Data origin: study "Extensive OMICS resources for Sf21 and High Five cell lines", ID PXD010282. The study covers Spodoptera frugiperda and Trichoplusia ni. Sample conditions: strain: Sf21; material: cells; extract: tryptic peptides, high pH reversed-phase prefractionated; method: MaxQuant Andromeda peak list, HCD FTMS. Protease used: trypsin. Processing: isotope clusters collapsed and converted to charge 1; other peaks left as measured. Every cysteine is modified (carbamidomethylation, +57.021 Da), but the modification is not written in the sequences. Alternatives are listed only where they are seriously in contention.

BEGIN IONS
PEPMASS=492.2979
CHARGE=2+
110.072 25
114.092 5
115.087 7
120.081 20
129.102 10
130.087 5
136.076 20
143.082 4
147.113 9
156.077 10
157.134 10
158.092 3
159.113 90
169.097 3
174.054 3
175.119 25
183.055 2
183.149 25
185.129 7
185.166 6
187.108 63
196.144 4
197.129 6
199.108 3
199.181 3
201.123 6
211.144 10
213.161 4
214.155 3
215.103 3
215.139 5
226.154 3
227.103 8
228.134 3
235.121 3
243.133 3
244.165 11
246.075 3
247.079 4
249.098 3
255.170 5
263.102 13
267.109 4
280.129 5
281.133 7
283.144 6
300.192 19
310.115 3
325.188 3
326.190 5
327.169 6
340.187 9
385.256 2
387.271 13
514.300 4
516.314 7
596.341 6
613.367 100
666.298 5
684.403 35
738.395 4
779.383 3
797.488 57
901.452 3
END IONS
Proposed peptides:
1. SVLAPELVR - confident
PTMs: none
Formula: C44H78N12O13
Calculated monoisotopic mass: 982.5811 Da
Precursor mass error: +0.1 ppm
Bond coverage: 6 of 8
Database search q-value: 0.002
Neutral mass: 982.581 Da
Labelled peaks: 157.134 int LA-CO | 158.092 y1-NH3 | 159.113 a2 | 169.097 b2-H2O | 175.119 y1 | 185.129 int LA | 185.166 int VL-CO | 187.108 b2 | 199.108 int PE-CO | 213.161 int VL | 215.139 int EL-CO | 227.103 int PE | 243.133 int EL | 300.192 b3 | 340.187 int PEL | 387.271 y3 | 516.314 y4 | 596.341 y5-NH3 | 613.367 y5 | 684.403 y6 | 797.488 y7